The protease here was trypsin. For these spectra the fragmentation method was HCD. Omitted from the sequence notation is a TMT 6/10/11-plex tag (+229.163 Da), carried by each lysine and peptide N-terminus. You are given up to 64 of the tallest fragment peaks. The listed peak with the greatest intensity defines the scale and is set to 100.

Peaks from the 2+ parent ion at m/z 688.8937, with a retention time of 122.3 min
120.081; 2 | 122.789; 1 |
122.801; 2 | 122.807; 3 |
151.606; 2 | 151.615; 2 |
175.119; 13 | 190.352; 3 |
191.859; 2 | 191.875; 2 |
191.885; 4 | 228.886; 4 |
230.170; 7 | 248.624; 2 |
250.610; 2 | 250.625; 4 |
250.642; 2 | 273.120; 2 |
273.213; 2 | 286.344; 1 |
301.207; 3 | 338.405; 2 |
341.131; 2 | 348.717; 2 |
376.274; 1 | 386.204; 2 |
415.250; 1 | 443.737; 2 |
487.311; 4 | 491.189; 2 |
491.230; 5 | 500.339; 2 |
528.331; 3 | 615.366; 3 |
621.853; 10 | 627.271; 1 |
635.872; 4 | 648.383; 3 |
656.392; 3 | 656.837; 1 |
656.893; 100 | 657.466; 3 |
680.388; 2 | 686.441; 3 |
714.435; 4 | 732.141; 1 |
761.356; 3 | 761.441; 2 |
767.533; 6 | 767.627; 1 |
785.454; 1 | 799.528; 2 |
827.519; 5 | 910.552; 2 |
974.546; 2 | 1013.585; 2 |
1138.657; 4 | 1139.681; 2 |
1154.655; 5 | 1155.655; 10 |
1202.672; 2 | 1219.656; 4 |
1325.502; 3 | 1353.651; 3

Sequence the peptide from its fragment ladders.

Neutral mass 1375.773 Da (precursor m/z 688.8937, 2+).

b fragments, read from the N-terminus, starting with one proton (1.007):
b1 301.207: +300.200 = A with the terminal +229.16
b2 415.250: +114.043 = N
b3 528.331: +113.081 = L/I
b4 615.366: +87.035 = S
b5 714.435: +99.069 = V
b6 827.519: +113.084 = L/I
b7 974.546: +147.027 = M(+15.99)
b9 1202.672: +228.126 = a gap that may be D + L/I, or E + V (this step gives no order)
Delta (MH+ - H2O - last b): 156.10 = R

These singly charged ions give only part of the sequence: ANLSVLM(ox)[228.126]R. Read L as L or I.

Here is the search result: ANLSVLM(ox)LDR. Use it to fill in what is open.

The gap of 228.126 is LD, calculated 228.111.
Its calculated mass is 1375.770 Da, and the precursor gives 1375.773.

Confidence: 99%
Ion assignments: {"175.119": "y1", "230.170": "intact tag", "273.120": "y2-NH3", "273.213": "a1", "301.207": "b1", "386.204": "y3-NH3", "415.250": "b2", "500.339": "a3", "528.331": "b3", "615.366": "b4", "656.893": "p-CH4SO++", "686.441": "a5", "714.435": "b5", "785.454": "y7-CH4SO", "799.528": "a6", "827.519": "b6", "910.552": "b7-CH4SO", "974.546": "b7", "1202.672": "b9"}